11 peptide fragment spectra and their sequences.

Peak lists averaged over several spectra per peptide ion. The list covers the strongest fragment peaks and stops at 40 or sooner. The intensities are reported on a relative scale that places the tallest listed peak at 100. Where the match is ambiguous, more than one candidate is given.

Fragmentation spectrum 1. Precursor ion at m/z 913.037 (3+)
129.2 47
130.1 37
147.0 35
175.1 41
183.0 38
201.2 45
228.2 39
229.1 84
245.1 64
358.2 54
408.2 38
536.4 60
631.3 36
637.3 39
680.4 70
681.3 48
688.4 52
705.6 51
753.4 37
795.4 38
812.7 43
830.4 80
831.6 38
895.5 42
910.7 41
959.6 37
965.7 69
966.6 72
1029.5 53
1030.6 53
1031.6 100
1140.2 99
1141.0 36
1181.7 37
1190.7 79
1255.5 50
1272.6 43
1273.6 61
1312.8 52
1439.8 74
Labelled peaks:
1031.6 y18²⁺
1140.2 y20²⁺
229.1 b2
830.4 y15²⁺
1190.7 y21²⁺
680.4 y7
536.4 y5
358.2 b3
1029.5 y10
688.4 y18³⁺
1312.8 y23²⁺
705.6 y13²⁺
129.2 y1-H2O
201.2 a2
1272.6 y12
910.7 y16²⁺
637.3 y12²⁺
795.4 y8
408.2 y3
147.0 y1
Candidates, best first:
1) IDETGC(cam)LQ(deam)C(cam)SYHGWSFDGSGAC(cam)TK (confidence 0.99)
Molecular formula: C114H165N31O42S3; Share of listed intensity explained: 55%

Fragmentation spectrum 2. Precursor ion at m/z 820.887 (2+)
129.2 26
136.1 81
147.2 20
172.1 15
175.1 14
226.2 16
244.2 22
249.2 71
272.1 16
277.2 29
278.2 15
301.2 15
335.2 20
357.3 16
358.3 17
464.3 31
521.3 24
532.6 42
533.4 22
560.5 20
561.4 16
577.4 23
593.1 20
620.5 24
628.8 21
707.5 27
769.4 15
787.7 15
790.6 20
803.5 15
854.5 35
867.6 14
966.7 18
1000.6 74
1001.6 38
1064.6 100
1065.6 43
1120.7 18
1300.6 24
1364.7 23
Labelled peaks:
1064.6 y9
136.1 immonium Y
249.2 a2
1065.6 y9 M+1
854.5 y7
277.2 b2
707.5 y6
129.2 y1-H2O
521.3 y4
620.5 y5
1364.7 y12
577.4 b5
147.2 y1
1120.7 b10
769.4 b7-H2O
Candidates, best first:
1) IYGNEPIM(ox)SVNEMK (confidence 0.99)
Molecular formula: C70H113N17O24S2; Share of listed intensity explained: 50%

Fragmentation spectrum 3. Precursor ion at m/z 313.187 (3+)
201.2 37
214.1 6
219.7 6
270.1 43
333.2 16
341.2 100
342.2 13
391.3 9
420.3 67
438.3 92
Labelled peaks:
341.2 y3
438.3 y4
201.2 b2 or b4²⁺
219.7 y4²⁺
Candidates, best first:
1) ISSLVPHGK (confidence 0.90)
Molecular formula: C42H72N12O12; Share of listed intensity explained: 60%

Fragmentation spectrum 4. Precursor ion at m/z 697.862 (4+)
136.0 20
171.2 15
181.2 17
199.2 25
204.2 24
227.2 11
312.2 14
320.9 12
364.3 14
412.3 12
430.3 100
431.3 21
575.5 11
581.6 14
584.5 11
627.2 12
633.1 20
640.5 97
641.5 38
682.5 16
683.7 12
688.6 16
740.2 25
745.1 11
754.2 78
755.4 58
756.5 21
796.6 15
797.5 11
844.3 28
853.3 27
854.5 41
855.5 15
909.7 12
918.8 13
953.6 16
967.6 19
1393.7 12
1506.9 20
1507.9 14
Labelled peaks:
430.3 y4
640.5 y6
754.2 b14²⁺
854.5 y8
641.5 y6 M+1
844.3 b16-H2O²⁺
853.3 b16²⁺
199.2 a2
204.2 y2
431.3 y4 M+1
633.1 b12²⁺
1506.9 b14
688.6 b13-H2O²⁺
953.6 y9
855.5 y8 M+1
364.3 b3
1507.9 b14 M+1
918.8 b17²⁺
1393.7 b13
412.3 y4-H2O
909.7 b17-H2O²⁺
320.9 y6²⁺
227.2 b2
745.1 b14-H2O²⁺
575.5 b11²⁺
Candidates, best first:
1) ILHSGKPDGLMDEIPTMVVDPLPEGK (confidence 0.99)
Molecular formula: C123H202N30O39S2; Share of listed intensity explained: 71%

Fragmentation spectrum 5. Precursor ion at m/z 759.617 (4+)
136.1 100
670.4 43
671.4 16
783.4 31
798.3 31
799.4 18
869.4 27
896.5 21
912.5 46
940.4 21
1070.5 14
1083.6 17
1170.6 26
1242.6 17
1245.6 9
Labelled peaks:
136.1 immonium Y
912.5 b8
670.4 b6
798.3 y7
783.4 b7
869.4 y8
1170.6 y11
940.4 y9
799.4 y7 M+1
671.4 b6 M+1
1245.6 b11
Candidates, best first:
1) KLDALEIELGYYEEQATEAAAAEENHK (confidence 0.90)
Molecular formula: C132H203N33O49; Share of listed intensity explained: 84%

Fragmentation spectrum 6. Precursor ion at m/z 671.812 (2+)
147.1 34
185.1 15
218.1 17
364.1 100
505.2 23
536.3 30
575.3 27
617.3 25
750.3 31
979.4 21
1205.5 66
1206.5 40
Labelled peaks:
364.1 y3
1205.5 y12
1206.5 y12 M+1
147.1 y1
750.3 b7
536.3 y5
505.2 b5-NH3
979.4 b10
Candidates, best first:
1) HGNNVDLGTAC(cam)GK (confidence 0.90)
Molecular formula: C53H87N19O20S; Share of listed intensity explained: 80%

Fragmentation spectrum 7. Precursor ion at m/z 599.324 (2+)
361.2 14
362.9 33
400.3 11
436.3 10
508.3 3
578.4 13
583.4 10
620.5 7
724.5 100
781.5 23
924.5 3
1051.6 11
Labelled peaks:
724.5 y7
362.9 y7²⁺
781.5 b8
361.2 b4
1051.6 b11
400.3 y4-NH3
583.4 a6
Candidates, best first:
1) GATMLHAVQAAK (confidence 0.90)
Molecular formula: C51H88N16O15S; Share of listed intensity explained: 85%

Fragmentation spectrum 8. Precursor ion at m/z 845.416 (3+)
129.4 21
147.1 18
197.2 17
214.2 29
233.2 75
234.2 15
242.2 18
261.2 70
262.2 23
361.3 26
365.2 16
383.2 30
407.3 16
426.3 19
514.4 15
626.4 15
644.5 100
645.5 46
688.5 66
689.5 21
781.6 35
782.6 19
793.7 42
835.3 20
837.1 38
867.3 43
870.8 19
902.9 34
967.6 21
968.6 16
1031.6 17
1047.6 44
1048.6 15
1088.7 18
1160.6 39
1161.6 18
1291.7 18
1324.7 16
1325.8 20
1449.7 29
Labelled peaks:
644.5 y6
233.2 a2
261.2 b2
645.5 y6 M+1
867.3 y18²⁺
793.7 y17²⁺
781.6 y7
902.9 y19²⁺
361.3 y3
967.6 y9
782.6 y7 M+1
242.2 y2-H2O
147.1 y1
968.6 y9 M+1
1324.7 y14 or b14
514.4 b5-NH3
626.4 y6-H2O
Candidates, best first:
1) IFVNGSLAFGGM(ox)GGGADSVHPADTLK (confidence 0.90)
Molecular formula: C111H172N30O36S; Share of listed intensity explained: 52%

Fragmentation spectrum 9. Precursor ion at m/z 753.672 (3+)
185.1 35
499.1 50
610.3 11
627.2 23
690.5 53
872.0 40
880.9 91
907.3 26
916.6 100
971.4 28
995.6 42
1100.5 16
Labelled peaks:
916.6 y18²⁺
880.9 y17²⁺
690.5 y21-H2O³⁺
499.1 b6
995.6 y20²⁺
872.0 y17-H2O²⁺
971.4 y8
907.3 y18-H2O²⁺
627.2 b8
1100.5 y9
610.3 b8-NH3
Candidates, best first:
1) GDPSAAGAGSGETTETVKEDDHK (confidence 0.90)
Molecular formula: C90H143N27O41; Share of listed intensity explained: 93%

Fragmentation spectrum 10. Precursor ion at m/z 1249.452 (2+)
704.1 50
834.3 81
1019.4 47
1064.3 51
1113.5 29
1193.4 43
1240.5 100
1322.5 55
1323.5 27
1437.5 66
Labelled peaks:
1240.5 prec-H2O²⁺
834.3 y7
1437.5 y12
1322.5 y11
1064.3 y9
704.1 b7
1193.4 y10
1323.5 y11 M+1
Candidates, best first:
1) GGDDEDDDLEDEEDDEKADEDK (confidence 0.90)
Molecular formula: C95H140N24O55; Share of listed intensity explained: 86%

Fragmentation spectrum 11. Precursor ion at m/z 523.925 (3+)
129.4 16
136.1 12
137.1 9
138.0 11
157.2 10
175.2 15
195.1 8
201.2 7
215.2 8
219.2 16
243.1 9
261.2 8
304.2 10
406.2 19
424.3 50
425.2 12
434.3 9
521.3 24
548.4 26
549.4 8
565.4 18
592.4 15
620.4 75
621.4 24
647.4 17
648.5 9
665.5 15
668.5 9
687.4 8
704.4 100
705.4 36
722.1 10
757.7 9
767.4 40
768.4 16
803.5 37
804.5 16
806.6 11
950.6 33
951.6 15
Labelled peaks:
704.4 y6
620.4 b7
424.3 b5
767.4 b8
803.5 y7
705.4 y6 M+1
950.6 y8
548.4 y4
621.4 b7 M+1
521.3 b6
406.2 b5-H2O
647.4 y5
804.5 y7 M+1
768.4 b8 M+1
175.2 y1
951.6 y8 M+1
425.2 b5 M+1
157.2 y1-H2O
434.3 y3
648.5 y5 M+1
261.2 b6²⁺
195.1 b2
687.4 y6-NH3
549.4 y4 M+1
Candidates, best first:
1) HGGGDPVFVGVNMQR (confidence 0.99)
Molecular formula: C67H104N22O20S; Share of listed intensity explained: 77%

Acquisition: The sample analysed here came from Zea mays. For these spectra the fragmentation method was HCD. Fragment tolerance: 0.5 m/z.